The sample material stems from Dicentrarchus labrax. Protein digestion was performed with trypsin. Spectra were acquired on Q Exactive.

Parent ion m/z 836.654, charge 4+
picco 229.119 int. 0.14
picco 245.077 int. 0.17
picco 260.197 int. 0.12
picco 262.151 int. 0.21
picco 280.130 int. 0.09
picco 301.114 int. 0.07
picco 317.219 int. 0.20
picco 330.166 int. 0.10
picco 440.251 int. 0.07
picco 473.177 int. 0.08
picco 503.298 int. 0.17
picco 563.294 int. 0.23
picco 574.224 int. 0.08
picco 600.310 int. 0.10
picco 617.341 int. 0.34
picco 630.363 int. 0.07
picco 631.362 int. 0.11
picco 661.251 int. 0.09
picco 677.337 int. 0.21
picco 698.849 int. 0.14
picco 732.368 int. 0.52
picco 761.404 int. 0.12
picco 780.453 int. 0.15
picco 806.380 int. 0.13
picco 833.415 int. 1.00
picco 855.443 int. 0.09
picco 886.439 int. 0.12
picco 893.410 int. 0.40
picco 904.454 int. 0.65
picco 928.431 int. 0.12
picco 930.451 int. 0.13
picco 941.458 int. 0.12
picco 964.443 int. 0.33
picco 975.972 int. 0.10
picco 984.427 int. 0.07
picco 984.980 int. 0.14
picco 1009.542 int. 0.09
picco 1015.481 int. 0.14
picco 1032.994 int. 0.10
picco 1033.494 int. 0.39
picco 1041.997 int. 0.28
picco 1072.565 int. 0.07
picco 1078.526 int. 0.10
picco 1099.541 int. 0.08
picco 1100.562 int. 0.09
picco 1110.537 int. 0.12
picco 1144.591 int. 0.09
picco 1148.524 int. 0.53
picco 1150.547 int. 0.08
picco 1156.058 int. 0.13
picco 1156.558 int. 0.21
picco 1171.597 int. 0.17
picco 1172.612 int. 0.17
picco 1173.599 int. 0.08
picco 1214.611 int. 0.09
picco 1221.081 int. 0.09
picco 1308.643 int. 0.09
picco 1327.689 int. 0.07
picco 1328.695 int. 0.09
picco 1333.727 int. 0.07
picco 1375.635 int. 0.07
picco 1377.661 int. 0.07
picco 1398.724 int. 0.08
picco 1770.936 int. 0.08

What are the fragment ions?
y2 +IK at 260.20, y3 +G at 317.22, y4 +W at 503.30, y5 +N at 617.34, y6 +D at 732.37, y7 +T at 833.42, y8 +A at 904.45, y9 +E at 1033.49, y10 +D at 1148.52, b11 at 1214.61, b12 +I at 1327.69, b13 +A at 1398.72, b17²⁺ at 941.46, b18²⁺ +S at 984.98, b19²⁺ +N at 1042.00, b21²⁺ +LD at 1156.06, y5-NH3 at 600.31, y8-H2O at 886.44, y9-H2O at 1015.48, y17-H2O²⁺ at 964.44, b18-H2O²⁺ at 975.97, b19-H2O²⁺ at 1032.99, int LD at 229.12, int DE at 245.08, int LSE at 330.17, int DNWG at 473.18, b21²⁺ isotope at 1156.56, b12 isotope at 1328.70

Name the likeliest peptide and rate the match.
#1 NLSELLSDREGIAHSMQSNLDEATDNWGIK | near certain, 99%